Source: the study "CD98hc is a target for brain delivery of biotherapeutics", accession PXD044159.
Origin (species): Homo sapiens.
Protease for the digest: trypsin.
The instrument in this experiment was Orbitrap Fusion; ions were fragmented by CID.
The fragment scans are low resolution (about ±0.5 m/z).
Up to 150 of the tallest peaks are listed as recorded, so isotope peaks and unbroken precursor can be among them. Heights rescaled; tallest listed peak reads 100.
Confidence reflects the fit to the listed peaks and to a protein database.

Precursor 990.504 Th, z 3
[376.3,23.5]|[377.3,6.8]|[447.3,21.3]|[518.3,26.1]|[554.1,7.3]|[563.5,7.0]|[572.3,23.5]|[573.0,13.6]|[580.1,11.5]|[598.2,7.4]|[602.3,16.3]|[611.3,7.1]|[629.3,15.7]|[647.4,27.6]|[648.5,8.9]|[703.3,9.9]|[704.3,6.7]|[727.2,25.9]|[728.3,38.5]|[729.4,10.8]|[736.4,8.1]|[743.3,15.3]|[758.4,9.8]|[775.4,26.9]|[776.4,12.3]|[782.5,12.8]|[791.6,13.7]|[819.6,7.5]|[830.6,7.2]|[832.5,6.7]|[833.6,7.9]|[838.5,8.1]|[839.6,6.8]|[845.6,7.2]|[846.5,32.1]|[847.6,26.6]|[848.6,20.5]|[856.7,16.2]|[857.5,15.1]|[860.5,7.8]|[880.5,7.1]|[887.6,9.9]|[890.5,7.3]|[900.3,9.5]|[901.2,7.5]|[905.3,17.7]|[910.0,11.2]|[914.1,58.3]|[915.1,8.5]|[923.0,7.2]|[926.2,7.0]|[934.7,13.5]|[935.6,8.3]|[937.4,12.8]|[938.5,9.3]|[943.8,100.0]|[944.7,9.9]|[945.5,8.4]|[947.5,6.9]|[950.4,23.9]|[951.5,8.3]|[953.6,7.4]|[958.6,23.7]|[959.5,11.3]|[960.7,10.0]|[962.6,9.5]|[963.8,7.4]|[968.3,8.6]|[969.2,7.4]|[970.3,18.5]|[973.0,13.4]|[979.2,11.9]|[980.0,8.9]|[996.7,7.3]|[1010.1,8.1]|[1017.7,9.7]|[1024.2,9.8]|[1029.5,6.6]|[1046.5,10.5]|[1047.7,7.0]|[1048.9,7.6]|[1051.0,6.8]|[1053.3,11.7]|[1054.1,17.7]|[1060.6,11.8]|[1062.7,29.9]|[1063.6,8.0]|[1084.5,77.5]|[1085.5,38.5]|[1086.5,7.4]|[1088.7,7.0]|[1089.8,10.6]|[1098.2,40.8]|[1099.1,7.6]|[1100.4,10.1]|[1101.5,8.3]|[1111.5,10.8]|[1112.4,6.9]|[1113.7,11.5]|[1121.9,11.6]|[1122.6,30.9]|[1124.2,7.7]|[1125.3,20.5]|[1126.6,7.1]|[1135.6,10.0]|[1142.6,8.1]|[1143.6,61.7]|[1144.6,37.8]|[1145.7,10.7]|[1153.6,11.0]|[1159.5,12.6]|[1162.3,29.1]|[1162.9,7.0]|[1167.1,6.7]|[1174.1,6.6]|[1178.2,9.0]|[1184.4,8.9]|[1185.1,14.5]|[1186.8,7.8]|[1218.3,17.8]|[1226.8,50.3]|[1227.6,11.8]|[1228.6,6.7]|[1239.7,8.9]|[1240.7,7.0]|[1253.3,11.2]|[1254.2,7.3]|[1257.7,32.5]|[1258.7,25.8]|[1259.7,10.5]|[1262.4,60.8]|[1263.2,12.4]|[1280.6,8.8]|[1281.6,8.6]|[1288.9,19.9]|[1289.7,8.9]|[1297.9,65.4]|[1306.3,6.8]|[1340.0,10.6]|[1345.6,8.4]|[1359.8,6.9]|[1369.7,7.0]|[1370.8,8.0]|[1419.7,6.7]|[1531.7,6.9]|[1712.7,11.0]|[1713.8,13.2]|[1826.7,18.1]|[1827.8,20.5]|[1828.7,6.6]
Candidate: HDPTFEPLFPSETTLNPSLAQEAAK[TMT6plex] (prob. 99%)
Mods: a TMT 6/10/11-plex tag on K25 | Elemental formula: C131[13C]4H206N31[15N]O43 | Cleavages seen: 16 of 24 | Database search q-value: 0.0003 | Species: Homo sapiens | Residues whose order the peaks leave open: H1-F5, P7-L8, P10-T13
Interpreted peaks: 943.8 y16^2, 1084.5 b9, 1297.9 b24^2, 1143.6 y9, 1262.4 b23^2, 914.1 b16^2, 1226.8 b22^2, 1098.2 b20^2, 1085.5 b9+i, 1144.6 y9+i, 1257.7 y10, 846.5 y6, 1062.7 b19^2, 1162.3 b21^2, 647.4 y4, 775.4 y5, 518.3 y3, 727.2 b6, 1258.7 y10+i, 376.3 y1, 572.3 y9^2, 447.3 y2, 1827.8 b16+i, 1826.7 b16, 629.3 y4-H2O or y10^2, 1713.8 b15+i, 937.4 b8, 776.4 y5+i, 959.5 y7, 1712.7 b15, 1046.5 y8, 758.4 y5-NH3, 962.6 b17^2, 938.5 b8+i, 648.5 y4+i, 736.4 y12^2, 1370.8 y11, 1186.8 y20^2, 598.2 b5, 953.6 b17-H2O^2, 1126.6 y9-NH3, 377.3 y1+i, 1029.5 y8-NH3